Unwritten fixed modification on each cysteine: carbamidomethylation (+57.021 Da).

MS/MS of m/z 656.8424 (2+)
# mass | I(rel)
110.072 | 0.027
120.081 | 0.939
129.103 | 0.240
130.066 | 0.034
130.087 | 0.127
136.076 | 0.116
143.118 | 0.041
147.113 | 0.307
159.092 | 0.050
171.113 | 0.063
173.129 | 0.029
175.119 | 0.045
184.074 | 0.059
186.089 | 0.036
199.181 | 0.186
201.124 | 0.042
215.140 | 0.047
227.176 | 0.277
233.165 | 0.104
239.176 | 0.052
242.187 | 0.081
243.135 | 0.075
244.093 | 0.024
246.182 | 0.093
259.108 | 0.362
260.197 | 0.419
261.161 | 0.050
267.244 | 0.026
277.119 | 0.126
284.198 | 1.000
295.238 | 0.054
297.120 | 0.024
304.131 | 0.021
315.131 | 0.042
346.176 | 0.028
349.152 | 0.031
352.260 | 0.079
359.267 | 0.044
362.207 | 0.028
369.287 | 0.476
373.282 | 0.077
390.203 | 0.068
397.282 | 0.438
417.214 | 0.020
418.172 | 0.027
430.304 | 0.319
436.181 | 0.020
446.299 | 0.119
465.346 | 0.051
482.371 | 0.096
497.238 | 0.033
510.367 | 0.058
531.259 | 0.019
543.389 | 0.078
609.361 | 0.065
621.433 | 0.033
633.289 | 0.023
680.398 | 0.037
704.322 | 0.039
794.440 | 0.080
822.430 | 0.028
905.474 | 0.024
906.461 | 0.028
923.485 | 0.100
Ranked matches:
#1 [Acetyl]-SFLENAYSLVK (99%)
PTMs: acetylation on the N-terminus
Molecular formula: C61H93N13O19
Precursor mass error: -0.6 ppm
Explained intensity: 40%
Source protein: Coatomer subunit beta (NCU04404, Q7RZ70)
Location: 2-12
Neutral mass: 1311.670 Da
Order not fixed by the main ion series: S1-F2
Fragment annotation: 120.081 imm. F, 129.103 y1-18, 130.087 y1-17, 136.076 imm. Y, 147.113 y1, 246.182 y2, 259.108 b2-18, 277.119 b2, 297.120 int(ENA-18), 315.131 int(ENA), 349.152 int(NAY), 359.267 y3, 362.207 a3, 390.203 b3, 436.181 int(NAYS), 446.299 y4, 609.361 y5, 633.289 b5, 680.398 y6, 704.322 b6, 794.440 y7, 905.474 y8-18, 906.461 y8-17, 923.485 y8

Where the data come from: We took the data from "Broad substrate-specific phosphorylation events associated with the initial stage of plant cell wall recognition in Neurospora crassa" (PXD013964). Sample: Neurospora crassa. The sample: strain: FGSC 2489; genotype: wild type; medium: Vogel's salts, pre-grown on 2% sucrose; treatment: D-xylose; dose: 2 mM; time: 2 minute. For digestion, trypsin was used. The instrument was Q Exactive.